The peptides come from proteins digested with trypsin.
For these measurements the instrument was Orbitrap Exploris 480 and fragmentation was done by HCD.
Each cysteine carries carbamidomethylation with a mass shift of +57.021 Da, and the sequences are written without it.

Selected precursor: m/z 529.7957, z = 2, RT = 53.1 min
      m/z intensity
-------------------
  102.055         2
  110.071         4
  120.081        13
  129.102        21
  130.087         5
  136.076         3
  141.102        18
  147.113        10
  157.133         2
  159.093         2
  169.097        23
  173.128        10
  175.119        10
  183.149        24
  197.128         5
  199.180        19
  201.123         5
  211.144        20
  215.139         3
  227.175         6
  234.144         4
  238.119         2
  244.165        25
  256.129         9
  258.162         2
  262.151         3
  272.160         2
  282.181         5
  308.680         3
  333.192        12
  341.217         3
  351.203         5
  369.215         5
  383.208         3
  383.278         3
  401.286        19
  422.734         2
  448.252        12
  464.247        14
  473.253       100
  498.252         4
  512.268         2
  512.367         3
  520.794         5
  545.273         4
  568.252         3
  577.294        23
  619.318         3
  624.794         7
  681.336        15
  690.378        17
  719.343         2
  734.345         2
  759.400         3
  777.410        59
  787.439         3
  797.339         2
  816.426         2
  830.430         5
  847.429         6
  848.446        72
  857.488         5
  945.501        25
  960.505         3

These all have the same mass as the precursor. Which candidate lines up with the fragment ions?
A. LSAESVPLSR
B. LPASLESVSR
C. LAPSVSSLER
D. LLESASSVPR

It is B, LPASLESVSR. b and y ions that find a matching peak: 7 for A, 12 for B, 7 for C and 5 for D.

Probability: 99%
Assigned peaks:
y1: 175.12
y2: 262.15
y4: 448.25
y5: 577.29
y6: 690.38
y7: 777.41
y8: 848.45
y9: 945.50
y9++: 473.25
b2: 211.14
b3: 282.18
b4: 369.22
y7-H2O: 759.40
y8-H2O: 830.43
y9-H2O++: 464.25
b4-H2O: 351.20
a2: 183.15
a4: 341.22
precursor-H2O++: 520.79
PA-CO internal: 141.10
PA internal: 169.10
SL-CO internal: 173.13
SL internal: 201.12
PAS-H2O internal: 238.12
PAS internal: 256.13
ASL internal: 272.16
PASLE internal: 498.25
E immonium: 102.06